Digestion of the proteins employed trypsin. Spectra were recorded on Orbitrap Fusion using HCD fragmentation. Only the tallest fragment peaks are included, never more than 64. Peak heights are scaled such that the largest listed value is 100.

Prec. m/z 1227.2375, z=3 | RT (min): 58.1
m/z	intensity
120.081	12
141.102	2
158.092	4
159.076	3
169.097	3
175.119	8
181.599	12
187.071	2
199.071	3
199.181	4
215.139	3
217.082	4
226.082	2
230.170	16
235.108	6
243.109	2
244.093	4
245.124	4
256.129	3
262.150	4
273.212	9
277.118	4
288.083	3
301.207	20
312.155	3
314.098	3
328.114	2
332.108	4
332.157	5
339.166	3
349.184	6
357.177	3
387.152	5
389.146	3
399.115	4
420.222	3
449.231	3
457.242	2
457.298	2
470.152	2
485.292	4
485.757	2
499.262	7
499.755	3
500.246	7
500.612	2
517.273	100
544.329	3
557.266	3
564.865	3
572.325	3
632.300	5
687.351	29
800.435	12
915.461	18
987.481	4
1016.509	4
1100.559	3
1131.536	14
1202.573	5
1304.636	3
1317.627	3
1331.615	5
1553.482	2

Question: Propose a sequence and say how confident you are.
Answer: [+229.1629]-APSSDLDTDAEGDDFELLDQSELNQLDPASSR
Conf.: 99%

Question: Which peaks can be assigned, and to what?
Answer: 120.081 imm(F); 141.102 int. PA-CO; 158.092 y1-NH3; 159.076 int. AS; 169.097 int. PA; 175.119 y1; 187.071 int. DA; 199.071 int. DT-H2O; 217.082 int. DT; 230.170 whole tag; 243.109 int. NQ; 244.093 int. DQ; 245.124 y2-NH3; 256.129 int. PAS; 262.150 y2; 273.212 a1; 277.118 int. FE; 288.083 int. GDD; 301.207 b1; 314.098 int. DTD-H2O; 332.108 int. DTD; 332.157 y3-NH3; 349.184 y3; 357.177 int. LDQ; 387.152 int. PSSD; 420.222 y4; 457.298 a3; 485.292 b3; 499.262 y5-H2O; 500.246 y5-NH3; 517.273 y5; 544.329 a4; 572.325 b4; 632.300 y6; 687.351 b5; 800.435 b6; 915.461 b7; 987.481 y9; 1016.509 b8; 1100.559 y10; 1131.536 b9; 1202.573 b10; 1331.615 b11